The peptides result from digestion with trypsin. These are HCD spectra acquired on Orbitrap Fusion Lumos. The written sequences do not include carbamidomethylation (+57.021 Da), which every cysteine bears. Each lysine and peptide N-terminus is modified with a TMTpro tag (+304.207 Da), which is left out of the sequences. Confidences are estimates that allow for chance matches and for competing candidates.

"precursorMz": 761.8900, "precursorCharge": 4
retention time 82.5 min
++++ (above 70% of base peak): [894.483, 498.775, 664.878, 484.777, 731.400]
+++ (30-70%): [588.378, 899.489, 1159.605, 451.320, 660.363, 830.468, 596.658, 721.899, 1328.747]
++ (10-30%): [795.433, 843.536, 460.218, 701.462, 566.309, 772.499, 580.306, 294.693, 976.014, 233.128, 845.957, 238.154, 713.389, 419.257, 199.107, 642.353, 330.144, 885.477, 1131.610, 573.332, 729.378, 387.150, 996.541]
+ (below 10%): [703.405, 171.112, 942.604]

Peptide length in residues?
Residues: 24.

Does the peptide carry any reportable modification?
Yes - phosphorylation on S8.

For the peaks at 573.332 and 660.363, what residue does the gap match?
Measured gap 87.031 versus residue mass 87.032: a match to serine (S).

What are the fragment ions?
451.320 is y1, 588.378 is y2, 294.693 is y2²⁺, 701.462 is y3, 772.499 is y4, 843.536 is y5, 942.604 is y6, 1328.747 is y10, 664.878 is y10²⁺, 721.899 is y11²⁺, 795.433 is y12²⁺, 845.957 is y13²⁺, 894.483 is y14²⁺, 596.658 is y14³⁺, 976.014 is y15²⁺, 419.257 is b2, 573.332 is b4, 660.363 is b5, 731.400 is b6, 830.468 is b7, 885.477 is y14-H2O²⁺, 642.353 is b5-H2O, 713.389 is b6-H2O, 899.489 is b8-H3PO4, 996.541 is b9-H3PO4, 1159.605 is b10-H3PO4, 703.405 is a6, 171.112 is int. AV, 199.107 is int. PT, 387.150 is int. PSSD, 460.218 is int. PTFN

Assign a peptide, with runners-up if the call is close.
#1 GGPGSAVS[Phospho]PYPTFNPSSDVAALHK (very high, 99%)